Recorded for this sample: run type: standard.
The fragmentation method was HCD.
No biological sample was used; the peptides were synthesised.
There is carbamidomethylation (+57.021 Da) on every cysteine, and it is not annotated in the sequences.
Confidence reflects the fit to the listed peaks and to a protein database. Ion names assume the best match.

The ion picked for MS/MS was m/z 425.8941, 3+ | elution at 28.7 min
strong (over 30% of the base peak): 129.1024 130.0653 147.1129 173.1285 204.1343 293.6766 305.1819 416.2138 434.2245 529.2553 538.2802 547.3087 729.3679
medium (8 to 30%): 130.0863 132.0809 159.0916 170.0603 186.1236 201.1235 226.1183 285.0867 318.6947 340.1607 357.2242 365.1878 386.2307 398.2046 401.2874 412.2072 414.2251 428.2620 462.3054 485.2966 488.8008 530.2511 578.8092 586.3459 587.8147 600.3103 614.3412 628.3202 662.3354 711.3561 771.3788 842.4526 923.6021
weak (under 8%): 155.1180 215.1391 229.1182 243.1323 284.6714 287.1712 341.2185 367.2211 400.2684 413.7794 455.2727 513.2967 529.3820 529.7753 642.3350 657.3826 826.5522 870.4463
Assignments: y1 (147.1129) | y2 (204.1343) | y3 (305.1819) | y4 (434.2245) | y5 (547.3087) | y6 (662.3354) | y9²⁺ (538.2802) | y10²⁺ (587.8147) | b2 (201.1235) | b3 (357.2242) | b4 (428.2620) | b5 (614.3412) | b6 (729.3679) | b6²⁺ (365.1878) | b7 (842.4526) | y1-H2O (129.1024) | y1-NH3 (130.0863) | y2-H2O (186.1236) | y3-H2O (287.1712) | y4-H2O (416.2138) | y10-H2O²⁺ (578.8092) | b6-H2O (711.3561) | a2 (173.1285) | a4 (400.2684) | a5 (586.3459) | LE-CO internal (215.1391) | DL internal (229.1182) | LE internal (243.1323) | RAW internal (414.2251) | VRAW internal (513.2967) | RAWD internal (529.2553) | imm W (159.0916)
Putative peptide: TVRAWDLETGK [0.99]
Monoisotopic mass: 1274.6619 Da | Precursor error: -1.1 ppm | Bond coverage: 10 of 10